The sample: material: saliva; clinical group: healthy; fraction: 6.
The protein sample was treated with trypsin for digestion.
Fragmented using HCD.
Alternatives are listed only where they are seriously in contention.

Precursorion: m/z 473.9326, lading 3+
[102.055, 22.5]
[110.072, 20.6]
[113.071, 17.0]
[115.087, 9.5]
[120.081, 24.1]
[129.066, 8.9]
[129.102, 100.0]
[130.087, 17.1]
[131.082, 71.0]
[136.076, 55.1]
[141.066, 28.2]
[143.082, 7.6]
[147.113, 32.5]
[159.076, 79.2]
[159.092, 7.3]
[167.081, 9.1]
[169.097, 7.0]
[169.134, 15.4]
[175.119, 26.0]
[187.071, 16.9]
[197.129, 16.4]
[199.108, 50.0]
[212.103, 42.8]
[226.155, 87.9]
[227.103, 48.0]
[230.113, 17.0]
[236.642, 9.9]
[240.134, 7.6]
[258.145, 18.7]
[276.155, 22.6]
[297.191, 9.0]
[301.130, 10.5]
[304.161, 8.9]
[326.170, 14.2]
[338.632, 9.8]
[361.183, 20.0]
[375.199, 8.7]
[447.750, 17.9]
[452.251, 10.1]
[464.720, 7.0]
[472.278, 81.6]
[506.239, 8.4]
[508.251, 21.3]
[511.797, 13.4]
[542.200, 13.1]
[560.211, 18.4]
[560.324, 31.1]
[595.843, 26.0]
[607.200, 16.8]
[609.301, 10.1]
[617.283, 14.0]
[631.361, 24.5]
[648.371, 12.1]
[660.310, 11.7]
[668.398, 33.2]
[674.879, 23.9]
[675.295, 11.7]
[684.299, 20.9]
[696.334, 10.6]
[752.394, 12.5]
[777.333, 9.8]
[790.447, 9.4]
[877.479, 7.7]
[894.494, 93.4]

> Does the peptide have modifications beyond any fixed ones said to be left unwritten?
Yes, it has deamidation on Q13.

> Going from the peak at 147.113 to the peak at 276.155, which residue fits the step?
Peak-to-peak difference 129.042; matches glutamine (Q) with deamidation, residue mass 129.043.

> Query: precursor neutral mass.
1418.776 Da, from (m/z − 1.00728) × 3.

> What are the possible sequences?
ASAAPKPEPVPVQ(+0.98)K, near certain

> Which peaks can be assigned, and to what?
immonium E (102.055), int. AA-CO (115.087), y(1)-H2O (129.102), y(1)-NH3 (130.087), a(2) (131.082), b(2)-H2O (141.066), int. AA (143.082), y(1) (147.113), b(2) (159.076), int. AP (169.097), int. PV-CO (169.134), int. PV (197.129), int. PE-CO (199.108), b(3)-H2O (212.103), int. PK (226.155), int. PE (227.103), b(3) (230.113), y(4)++ (236.642), int. AAP (240.134), y(2)-H2O (258.145), y(2) (276.155), int. APK (297.191), int. EPV (326.170), y(8)++ (447.750), int. PKPE (452.251), y(4) (472.278), y(9)++ (511.797), y(10)++ (560.324), y(11)++ (595.843), y(12)++ (631.361), int. PKPEPV (648.371), y(6) (668.398), y(13)++ (674.879), b(8) (752.394), y(8) (894.494)

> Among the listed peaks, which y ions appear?
y1, y2, y4, y6, y8, y9, y10, y11, y12 and y13.

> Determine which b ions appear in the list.
b2, b3 and b8.